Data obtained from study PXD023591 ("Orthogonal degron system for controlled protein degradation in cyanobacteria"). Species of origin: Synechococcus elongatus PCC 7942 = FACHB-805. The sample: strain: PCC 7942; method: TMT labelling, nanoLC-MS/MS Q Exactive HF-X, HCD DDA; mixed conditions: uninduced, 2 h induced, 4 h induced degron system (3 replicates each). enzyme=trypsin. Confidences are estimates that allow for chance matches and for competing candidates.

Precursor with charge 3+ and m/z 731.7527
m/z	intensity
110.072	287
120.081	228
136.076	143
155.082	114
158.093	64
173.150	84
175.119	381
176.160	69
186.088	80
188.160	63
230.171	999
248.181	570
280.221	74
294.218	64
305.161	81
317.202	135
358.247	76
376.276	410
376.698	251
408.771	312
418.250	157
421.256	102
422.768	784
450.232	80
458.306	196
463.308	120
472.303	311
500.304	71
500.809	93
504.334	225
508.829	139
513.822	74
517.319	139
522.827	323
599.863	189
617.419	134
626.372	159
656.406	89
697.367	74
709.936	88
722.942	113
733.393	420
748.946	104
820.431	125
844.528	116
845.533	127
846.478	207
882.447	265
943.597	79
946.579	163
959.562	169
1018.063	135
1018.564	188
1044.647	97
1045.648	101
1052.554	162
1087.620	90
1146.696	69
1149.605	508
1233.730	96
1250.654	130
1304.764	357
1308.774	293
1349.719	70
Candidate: (tmt)-K(tmt)QEVTPGIGQFEVFR
Confidence: high
Chemical formula: C95[13C]8H163N23[15N]2O27 | Calculated monoisotopic mass: 2192.2359 Da | Explained intensity: 44% | Protein: Glutathione S-transferase (Synpcc7942_0788, Q31Q49) | Protein positions: 29-43 | Taxon: Synechococcus elongatus | Neutral mass: 2192.236 Da
Fragment ions:
m/z 120.081: imm(F)
m/z 158.093: y1-17
m/z 175.119: y1
m/z 230.171: whole tag
m/z 294.218: b1^2
m/z 305.161: y2-17
m/z 358.247: b2^2
m/z 421.256: y3
m/z 422.768: b3^2
m/z 472.303: b4^2
m/z 513.822: b5-18^2
m/z 522.827: b5^2
m/z 599.863: b7^2
m/z 656.406: b8^2
m/z 697.367: y5
m/z 748.946: b10^2
m/z 844.528: b3
m/z 882.447: y7
m/z 943.597: b4
m/z 1044.647: b5
m/z 1052.554: y9
m/z 1149.605: y10
m/z 1250.654: y11
m/z 1349.719: y12
Probably co-isolated: (tmt)-STVTDLLQK(tmt), charge 2, m/z 731.95; its peaks: y1 376.276, b2 418.250, y2 504.334, b3 517.319, y3 617.419, b5 733.393, y5 845.533, b6 846.478, y6 946.579, b7 959.562, y7 1045.648, b8 1087.620, y8 1146.696